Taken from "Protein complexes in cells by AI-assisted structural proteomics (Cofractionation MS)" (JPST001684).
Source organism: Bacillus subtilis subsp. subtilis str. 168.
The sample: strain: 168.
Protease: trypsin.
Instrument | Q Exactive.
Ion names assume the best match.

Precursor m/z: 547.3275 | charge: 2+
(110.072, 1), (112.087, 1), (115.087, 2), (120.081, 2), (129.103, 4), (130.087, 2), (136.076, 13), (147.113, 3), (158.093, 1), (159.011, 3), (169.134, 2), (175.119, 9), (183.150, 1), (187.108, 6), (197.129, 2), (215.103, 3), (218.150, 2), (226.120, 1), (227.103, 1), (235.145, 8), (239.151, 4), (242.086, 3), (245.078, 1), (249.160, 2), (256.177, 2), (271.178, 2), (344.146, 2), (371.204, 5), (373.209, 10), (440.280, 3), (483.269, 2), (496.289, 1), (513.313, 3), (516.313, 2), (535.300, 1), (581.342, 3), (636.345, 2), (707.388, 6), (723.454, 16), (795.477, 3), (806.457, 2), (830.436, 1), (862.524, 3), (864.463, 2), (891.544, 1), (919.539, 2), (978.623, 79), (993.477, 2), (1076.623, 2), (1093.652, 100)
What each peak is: 175.119 is y1 | 513.313 is y4 | 723.454 is y6 | 440.280 is y7^2 | 978.623 is y8 | 215.103 is b2 | 371.204 is b3 | 581.342 is b5 | 806.457 is b7 | 919.539 is b8 | 158.093 is y1-NH3 | 271.178 is y2-NH3 | 496.289 is y4-NH3 | 862.524 is y7-NH3 | 226.120 is b4-NH3^2 | 187.108 is a2 | 891.544 is a8 | 1093.652 is prec | 256.177 is VR internal | 112.087 is imm R-NH3
Shortlist:
  DVRPLPQLR, probability 99%
Mods: none
Elemental formula: C48H84N16O13
Calculated mass: 1092.6404 Da
Precursor error: +0.1 ppm
Share of listed intensity explained: 73%
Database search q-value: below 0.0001
Precursor neutral mass: 1092.640 Da